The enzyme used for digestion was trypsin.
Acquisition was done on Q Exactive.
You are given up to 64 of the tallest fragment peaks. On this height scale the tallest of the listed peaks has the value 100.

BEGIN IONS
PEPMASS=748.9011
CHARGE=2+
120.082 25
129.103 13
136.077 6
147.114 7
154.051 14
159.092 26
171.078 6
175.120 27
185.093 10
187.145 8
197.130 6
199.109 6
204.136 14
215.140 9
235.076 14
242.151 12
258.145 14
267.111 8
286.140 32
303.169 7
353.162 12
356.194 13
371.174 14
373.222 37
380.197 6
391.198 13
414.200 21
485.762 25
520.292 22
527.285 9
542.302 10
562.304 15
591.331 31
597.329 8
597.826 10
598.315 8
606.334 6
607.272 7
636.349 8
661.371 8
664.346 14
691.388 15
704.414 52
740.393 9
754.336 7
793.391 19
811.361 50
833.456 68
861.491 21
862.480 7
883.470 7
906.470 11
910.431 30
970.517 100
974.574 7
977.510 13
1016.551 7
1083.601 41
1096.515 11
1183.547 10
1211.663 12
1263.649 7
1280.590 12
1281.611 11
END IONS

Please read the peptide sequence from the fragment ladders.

Neutral mass 1495.788 Da (precursor m/z 748.9011, 2+).

The y series goes from the C-terminus, and its starting value is water plus a proton (19.018):
y1 175.120: +156.102 = R
y3 373.222: +198.102 = a gap, perhaps P + T
y4 520.292: +147.070 = F
y5 591.331: +71.039 = A
y6 704.414: +113.083 = L/I
y7 833.456: +129.042 = E
y8 970.517: +137.061 = H
y9 1083.601: +113.084 = L/I
y10 1211.663: +128.062 = Q
The last y ion falls 285.13 short of MH+, which corresponds to a gap, perhaps E + R, or V + W

The b ions, taken from the N-terminus, build up from a proton (1.007):
b? 286.140: +285.133 = a gap, perhaps E + R, or V + W
b? 414.200: +128.060 = Q
b? 527.285: +113.085 = L/I
b? 664.346: +137.061 = H
b? 793.391: +129.045 = E
b? 906.470: +113.079 = L/I
b? 977.510: +71.040 = A

Together the steps give [gap 285.133]QLHELAF[gap 198.102]R, with each open stretch written as its mass. Mass does not tell L from I, so L stands for either.

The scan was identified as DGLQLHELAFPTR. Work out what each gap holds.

285.133 = DGL (calculated 285.132)
198.102 = PT (calculated 198.100)
Whole peptide: calculated 1495.778 Da, measured 1495.788.

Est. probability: 0.99
Peak annotations: 120.082 [imm F], 175.120 [y1], 199.109 [internal PT], 242.151 [internal LQ], 258.145 [a3], 267.111 [internal HE], 286.140 [b3], 356.194 [y3-NH3], 373.222 [y3], 380.197 [internal LHE], 414.200 [b4], 485.762 [y8++], 520.292 [y4], 527.285 [b5], 542.302 [y9++], 591.331 [y5], 597.329 [y10-H2O++], 597.826 [y10-NH3++], 606.334 [y10++], 636.349 [a6], 664.346 [b6], 691.388 [y12++], 704.414 [y6], 740.393 [precursor-NH3++], 793.391 [b7], 833.456 [y7], 906.470 [b8], 970.517 [y8], 977.510 [b9], 1083.601 [y9], 1211.663 [y10]